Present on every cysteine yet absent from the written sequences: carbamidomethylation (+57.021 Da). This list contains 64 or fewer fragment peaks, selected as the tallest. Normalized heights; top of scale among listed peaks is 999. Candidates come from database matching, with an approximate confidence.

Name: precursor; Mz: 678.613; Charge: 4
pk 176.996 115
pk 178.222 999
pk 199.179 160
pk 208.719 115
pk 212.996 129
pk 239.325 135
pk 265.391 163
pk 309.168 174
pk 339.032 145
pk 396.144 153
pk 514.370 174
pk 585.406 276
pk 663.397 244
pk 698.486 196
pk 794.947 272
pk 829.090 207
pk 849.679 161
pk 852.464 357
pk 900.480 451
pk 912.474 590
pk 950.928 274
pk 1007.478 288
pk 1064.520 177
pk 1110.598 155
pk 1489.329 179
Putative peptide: LIDRVEADPDFDQRDDILALLLR 90%
Share of listed intensity explained: 45% | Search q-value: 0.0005 | Precursor neutral mass: 2710.423 Da
Fragment ions:
199.179  a2+
514.370  y4+
585.406  y5+
663.397  y11++
698.486  y6+
829.090  y21+++
900.480  y15++
912.474  b8+
950.928  b16++
1007.478  b17++

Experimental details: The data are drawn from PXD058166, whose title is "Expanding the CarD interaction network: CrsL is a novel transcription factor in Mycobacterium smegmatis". Source organism: Mycolicibacterium smegmatis. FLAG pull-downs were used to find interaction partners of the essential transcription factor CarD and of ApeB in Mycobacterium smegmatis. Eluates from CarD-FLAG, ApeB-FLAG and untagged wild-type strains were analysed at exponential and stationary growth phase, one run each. Conditions of this sample: material: cells; genotype: CarD-FLAG; treatment: anhydrotetracycline induction; dose: 1 ng/mL anhydrotetracycline; time: stationary phase (24 h); medium: Middlebrook 7H9 with 0.2% glycerol and 0.05% Tween 80; extract: anti-FLAG immunoprecipitation eluate. Enzymatic digestion was performed using trypsin. Tandem mass spectra were obtained on Orbitrap Fusion Lumos by means of HCD fragmentation.